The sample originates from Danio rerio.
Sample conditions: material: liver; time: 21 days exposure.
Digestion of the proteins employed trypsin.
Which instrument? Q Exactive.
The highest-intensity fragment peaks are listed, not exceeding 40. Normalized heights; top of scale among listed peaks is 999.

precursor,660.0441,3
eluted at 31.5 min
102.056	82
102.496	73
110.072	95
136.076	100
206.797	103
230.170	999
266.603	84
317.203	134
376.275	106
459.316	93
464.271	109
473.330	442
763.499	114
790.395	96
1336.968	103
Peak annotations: 376.28 -> y1 | 473.33 -> y2 | 459.32 -> y4++ | 317.20 -> b1 | 464.27 -> b2 | 790.40 -> b4 | 136.08 -> Y immonium | 230.17 -> whole tag
Ranking:
1) (+229.16)-SFYYVGDSK(+229.16)PK(+229.16) (firm)
Modified residues: a TMT 6/10/11-plex tag on the N-terminus, a TMT 6/10/11-plex tag on K9 and a TMT 6/10/11-plex tag on K11
Chemical formula: C85[13C]12H147N16[15N]3O24
Theoretical neutral mass: 1977.1180 Da
Mass error: -3.8 ppm
Intensity explained: 76%
Bonds covered: 6 of 10
Protein's organism: Danio rerio